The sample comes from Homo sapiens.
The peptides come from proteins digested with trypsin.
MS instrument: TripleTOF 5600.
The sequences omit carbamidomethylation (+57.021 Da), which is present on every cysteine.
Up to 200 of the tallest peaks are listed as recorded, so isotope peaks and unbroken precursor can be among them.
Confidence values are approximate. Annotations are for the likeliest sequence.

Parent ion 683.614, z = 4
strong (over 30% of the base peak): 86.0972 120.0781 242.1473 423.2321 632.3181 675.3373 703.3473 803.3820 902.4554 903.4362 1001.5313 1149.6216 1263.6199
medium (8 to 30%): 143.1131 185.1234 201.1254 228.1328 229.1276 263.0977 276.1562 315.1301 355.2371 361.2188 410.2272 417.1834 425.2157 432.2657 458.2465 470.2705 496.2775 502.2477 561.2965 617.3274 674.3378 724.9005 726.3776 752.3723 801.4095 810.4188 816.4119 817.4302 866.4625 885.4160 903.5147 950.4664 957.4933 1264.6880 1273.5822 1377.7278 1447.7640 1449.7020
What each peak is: 423.2321 -> y(3), 674.3378 -> y(5), 803.3820 -> y(6), 902.4554 -> y(7), 1001.5313 -> y(8), 1263.6199 -> y(10), 632.3181 -> y(10)(2+), 1447.7640 -> y(12), 242.1473 -> b(3), 703.3473 -> b(8), 816.4119 -> b(9), 885.4160 -> y(7)-17, 315.1301 -> int. AGGE, 355.2371 -> int. IGLA, 86.0972 -> Imm-L/I, 120.0781 -> Imm-F
Hits:
1. ALGFAGGELANIGLALDFVVENHFTR - probable, 90%
Modified residues: none | Chemical formula: C125H191N33O36 | Explained intensity: 49% | Bonds covered: 10 of 25 | Protein: Collagen alpha-3(VI) chain (COL6A3, P12111) | Order taken from the database: A1-G3, F4-E8, A10-L14, A15-L16, D17-F18, N22-H23, F24-R26